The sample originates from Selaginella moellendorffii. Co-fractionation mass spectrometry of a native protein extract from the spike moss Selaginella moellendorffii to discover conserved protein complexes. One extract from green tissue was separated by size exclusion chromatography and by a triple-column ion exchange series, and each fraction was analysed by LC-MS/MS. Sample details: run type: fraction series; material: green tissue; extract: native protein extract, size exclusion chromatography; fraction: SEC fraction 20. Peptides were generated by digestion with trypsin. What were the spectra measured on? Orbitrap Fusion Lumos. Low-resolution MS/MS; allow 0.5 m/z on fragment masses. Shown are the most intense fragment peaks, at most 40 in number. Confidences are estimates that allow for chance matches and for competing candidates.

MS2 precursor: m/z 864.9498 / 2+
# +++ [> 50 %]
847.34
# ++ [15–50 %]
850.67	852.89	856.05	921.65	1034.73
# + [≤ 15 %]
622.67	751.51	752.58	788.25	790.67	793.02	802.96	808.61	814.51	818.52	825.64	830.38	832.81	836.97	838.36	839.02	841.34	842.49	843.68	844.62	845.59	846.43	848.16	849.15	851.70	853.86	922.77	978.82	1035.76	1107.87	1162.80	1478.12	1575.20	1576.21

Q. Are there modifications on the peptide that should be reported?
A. No, there is none to report.

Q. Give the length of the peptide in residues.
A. It contains 16 residues.

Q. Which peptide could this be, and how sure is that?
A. GPPEADKLAVEQGYVR
Est. probability: 99%

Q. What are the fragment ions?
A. 622.67 = y5 | 751.51 = y6 | 752.58 = y6 13C | 788.25 = y14²⁺ | 790.67 = b8-H2O | 808.61 = b8 | 850.67 = y7 | 851.70 = y7 13C | 856.05 = parent-H2O²⁺ | 921.65 = y8 | 922.77 = y8 13C | 978.82 = b10 | 1034.73 = y9 | 1035.76 = y9 13C | 1107.87 = b11 | 1162.80 = y10

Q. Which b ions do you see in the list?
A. b8, b10 and b11.